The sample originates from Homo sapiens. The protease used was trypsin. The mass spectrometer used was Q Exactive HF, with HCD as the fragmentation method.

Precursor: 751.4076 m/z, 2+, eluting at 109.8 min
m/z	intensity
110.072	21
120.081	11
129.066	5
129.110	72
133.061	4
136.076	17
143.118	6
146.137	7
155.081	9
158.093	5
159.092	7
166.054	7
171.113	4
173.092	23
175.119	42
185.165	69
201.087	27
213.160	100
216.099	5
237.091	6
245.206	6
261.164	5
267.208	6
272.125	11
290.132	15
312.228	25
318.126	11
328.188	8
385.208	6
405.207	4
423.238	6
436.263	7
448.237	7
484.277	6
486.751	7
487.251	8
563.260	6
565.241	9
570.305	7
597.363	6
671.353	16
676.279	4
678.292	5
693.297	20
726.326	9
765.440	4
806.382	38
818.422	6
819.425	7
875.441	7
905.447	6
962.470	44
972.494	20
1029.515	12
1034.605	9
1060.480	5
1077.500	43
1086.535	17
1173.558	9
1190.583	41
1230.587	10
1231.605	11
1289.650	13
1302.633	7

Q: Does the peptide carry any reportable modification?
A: Yes, as follows: carbamidomethylation on C10.

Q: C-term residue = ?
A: R, arginine.

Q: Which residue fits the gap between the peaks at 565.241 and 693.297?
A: Observed 128.056, residue mass 128.059, matched to glutamine (Q).

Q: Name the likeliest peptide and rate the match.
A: VLVLDGVIQC[Carbamidomethyl]TER
Confidence: 99%
Lower-ranked matches: none in contention

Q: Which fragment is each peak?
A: 175.119 = y1; 405.207 = y3; 565.241 = y4; 693.297 = y5; 806.382 = y6; 905.447 = y7; 962.470 = y8; 1077.500 = y9; 1190.583 = y10; 1289.650 = y11; 213.160 = b2; 312.228 = b3; 597.363 = b6; 158.093 = y1-NH3; 1060.480 = y9-NH3; 1173.558 = y10-NH3; 185.165 = a2; 272.125 = internal DGV; 328.188 = internal VLD; 385.208 = internal VLDG

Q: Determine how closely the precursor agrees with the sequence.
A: The error is +2.4 ppm, given a calculated m/z of 751.4058.

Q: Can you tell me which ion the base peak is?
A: Ion b2 is the peak at m/z 213.160: the first 2 residues (VL), charge 1+.

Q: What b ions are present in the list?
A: b2, b3 and b6.

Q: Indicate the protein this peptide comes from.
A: Spermidine synthase (SRM, P19623), residues 62 to 74.